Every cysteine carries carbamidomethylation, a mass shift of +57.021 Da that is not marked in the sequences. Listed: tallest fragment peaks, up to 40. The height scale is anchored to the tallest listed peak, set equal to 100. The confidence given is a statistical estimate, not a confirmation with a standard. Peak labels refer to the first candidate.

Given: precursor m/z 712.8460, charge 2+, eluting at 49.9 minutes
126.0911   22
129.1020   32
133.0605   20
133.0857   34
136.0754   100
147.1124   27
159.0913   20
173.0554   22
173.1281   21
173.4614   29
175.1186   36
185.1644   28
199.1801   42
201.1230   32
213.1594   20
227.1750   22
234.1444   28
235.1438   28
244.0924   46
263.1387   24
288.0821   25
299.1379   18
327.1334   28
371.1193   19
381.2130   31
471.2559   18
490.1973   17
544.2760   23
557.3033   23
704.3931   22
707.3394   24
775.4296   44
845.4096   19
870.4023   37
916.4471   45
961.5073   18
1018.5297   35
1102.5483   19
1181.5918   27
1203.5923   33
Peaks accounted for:
- y1 +R, 175.1186
- y6, 704.3931
- y7 +A, 775.4296
- y8 +W, 961.5073
- y9 +G, 1018.5297
- y10 +Y, 1181.5918
- b2 +DQ, 244.0924
- Y immonium, 136.0754
- W immonium, 159.0913
Rank 1: DQYGWATVTEVR - 0.99
Monoisotopic mass: 1423.6732 Da | Error: +3.0 ppm | Explained intensity: 30% | Backbone bonds with an ion: 6 of 11 | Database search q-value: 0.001 | Measured neutral mass: 1423.677 Da | Stretches of unproven order: D1-Q2, T7-V11

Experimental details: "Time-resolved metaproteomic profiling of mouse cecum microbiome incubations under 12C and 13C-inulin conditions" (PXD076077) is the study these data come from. Protease used: trypsin. Tandem mass spectra were obtained on Orbitrap Fusion by means of HCD fragmentation.